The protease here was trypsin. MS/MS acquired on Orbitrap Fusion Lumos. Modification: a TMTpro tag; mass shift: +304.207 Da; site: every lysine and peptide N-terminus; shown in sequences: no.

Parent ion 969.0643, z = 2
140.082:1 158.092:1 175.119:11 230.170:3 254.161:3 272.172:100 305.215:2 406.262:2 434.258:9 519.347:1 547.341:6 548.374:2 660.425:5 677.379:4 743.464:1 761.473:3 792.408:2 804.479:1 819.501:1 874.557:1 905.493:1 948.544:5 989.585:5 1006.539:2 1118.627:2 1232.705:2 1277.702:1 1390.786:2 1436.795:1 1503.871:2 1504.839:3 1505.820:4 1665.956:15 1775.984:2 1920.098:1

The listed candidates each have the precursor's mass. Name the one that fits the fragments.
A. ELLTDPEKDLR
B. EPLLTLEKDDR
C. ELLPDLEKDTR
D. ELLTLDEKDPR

The answer is D.

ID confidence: firm, 99%
Ions assigned:
y2: 272.17
b9: 1665.96
y1: 175.12
b1: 434.26
b2: 547.34
y5: 948.54
b3: 660.43
b6: 989.59
internal DEK: 677.38
b4: 761.47
y2-H2O: 254.16
intact tag: 305.22
y10: 1503.87
a1: 406.26
internal DEKD: 792.41
y9: 1390.79
b7: 1118.63
y8: 1277.70
a2: 519.35
y4: 819.50
y1-NH3: 158.09
b4-H2O: 743.46
b5: 874.56